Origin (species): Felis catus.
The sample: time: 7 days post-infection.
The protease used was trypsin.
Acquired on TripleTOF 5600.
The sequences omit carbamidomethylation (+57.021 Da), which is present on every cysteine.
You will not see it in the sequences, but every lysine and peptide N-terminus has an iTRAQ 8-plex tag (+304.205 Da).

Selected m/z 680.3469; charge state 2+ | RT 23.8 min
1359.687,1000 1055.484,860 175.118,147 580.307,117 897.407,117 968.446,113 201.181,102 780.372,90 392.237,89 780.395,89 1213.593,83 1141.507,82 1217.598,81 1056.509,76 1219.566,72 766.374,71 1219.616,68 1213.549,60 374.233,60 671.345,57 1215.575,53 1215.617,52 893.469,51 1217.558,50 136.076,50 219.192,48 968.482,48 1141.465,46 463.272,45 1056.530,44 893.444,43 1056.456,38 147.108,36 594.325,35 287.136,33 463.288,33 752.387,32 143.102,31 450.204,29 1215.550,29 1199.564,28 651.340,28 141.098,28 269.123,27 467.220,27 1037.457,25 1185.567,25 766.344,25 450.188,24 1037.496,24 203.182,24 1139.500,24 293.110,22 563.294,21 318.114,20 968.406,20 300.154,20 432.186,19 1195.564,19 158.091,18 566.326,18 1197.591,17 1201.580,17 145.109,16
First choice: SAMGELYER (99%)
Modified residues: only the fixed ones; Molecular formula: C51[13C]7H94N15[15N]O19S; Monoisotopic mass: 1358.6807 Da; Precursor mass error: -1.1 ppm; Explained intensity: 47%; Bond coverage: 8 of 8; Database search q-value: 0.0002; Measured neutral mass: 1358.679 Da; Order not fixed by the main ion series: none
Peak labels: 136.076 (Y immonium); 158.091 (y1-NH3+); 175.118 (y1+); 287.136 (y2-NH3+); 300.154 (internal GEL); 392.237 (b1+); 450.204 (y3-NH3+); 463.288 (b2+); 467.220 (y3+); 566.326 (a3+); 580.307 (y4+); 594.325 (b3+); 651.340 (b4+); 671.345 (p-H2O++); 752.387 (a5+); 766.374 (y6+); 780.395 (b5+); 893.469 (b6+); 897.407 (y7+); 968.446 (y8+); 1056.530 (b7+); 1185.567 (b8+); 1359.687 (p+)